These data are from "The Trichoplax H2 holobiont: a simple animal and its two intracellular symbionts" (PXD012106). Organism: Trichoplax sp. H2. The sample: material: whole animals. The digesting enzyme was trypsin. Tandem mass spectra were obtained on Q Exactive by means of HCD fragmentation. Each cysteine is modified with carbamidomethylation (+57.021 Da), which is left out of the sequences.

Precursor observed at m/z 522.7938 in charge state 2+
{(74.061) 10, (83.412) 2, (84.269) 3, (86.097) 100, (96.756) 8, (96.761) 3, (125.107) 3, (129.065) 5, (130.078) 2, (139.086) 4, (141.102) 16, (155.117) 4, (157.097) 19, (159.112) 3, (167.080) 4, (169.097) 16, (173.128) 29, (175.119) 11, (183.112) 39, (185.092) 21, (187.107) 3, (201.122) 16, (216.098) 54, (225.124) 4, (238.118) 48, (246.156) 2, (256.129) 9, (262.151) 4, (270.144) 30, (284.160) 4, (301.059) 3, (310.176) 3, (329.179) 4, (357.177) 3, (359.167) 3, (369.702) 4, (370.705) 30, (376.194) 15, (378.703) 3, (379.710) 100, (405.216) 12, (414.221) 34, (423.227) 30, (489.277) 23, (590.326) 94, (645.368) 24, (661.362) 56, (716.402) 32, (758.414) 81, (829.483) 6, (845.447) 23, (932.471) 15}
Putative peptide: TNIAGATAVAR [very high, 99%]
Monoisotopic mass: 1043.5724 Da | Cleavages seen: 5 of 10 | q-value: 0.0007 | Order taken from the database: T1-N2, G5-V9
Annotated peaks: imm L/I at 86.097, b2+ at 216.098, y8+ at 716.402, y7+ at 645.368, y1+ at 175.119, a1+ at 74.061, y9+ at 829.483, b3+ at 329.179, y2+ at 246.156
Further peaks fit a co-eluting peptide: LSSPATLNSR [z=2] - b2+ at 201.122, y2+ at 262.151, y3+ at 376.194, y4+ at 489.277, y5+ at 590.326, y6+ at 661.362, y7+ at 758.414, y8+ at 845.447, y9+ at 932.471